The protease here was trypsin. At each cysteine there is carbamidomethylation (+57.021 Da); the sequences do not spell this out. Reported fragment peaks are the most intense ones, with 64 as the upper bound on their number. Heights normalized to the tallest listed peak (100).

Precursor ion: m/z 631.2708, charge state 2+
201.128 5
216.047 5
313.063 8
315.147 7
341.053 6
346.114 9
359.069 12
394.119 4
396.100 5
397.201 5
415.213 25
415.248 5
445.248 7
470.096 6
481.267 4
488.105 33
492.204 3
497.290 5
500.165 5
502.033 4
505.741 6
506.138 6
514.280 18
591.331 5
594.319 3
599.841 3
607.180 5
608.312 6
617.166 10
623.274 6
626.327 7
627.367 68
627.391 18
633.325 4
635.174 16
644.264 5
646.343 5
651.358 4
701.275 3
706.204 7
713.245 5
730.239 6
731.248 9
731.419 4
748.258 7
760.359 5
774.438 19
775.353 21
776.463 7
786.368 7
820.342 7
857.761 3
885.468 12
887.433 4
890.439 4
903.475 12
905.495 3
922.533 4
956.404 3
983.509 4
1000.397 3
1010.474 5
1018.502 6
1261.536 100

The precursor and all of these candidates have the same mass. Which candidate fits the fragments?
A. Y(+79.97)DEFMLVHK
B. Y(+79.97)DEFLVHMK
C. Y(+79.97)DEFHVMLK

Which one? B, Y(+79.97)DEFLVHMK.

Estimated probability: 99%
Ion assignments:
ion	m/z
p	1261.536
y5	627.367
b3	488.105
y3	415.213
y6	774.438
y4	514.280
b4	635.174
b2	359.069
y7	903.475
y7-H2O	885.468
b4-H2O	617.166
b5	748.258
y8	1018.502
b3-H2O	470.096
b2-H2O	341.053
b5-H2O	730.239
y3-H2O	397.201
int(FLVH)	497.290
a4	607.180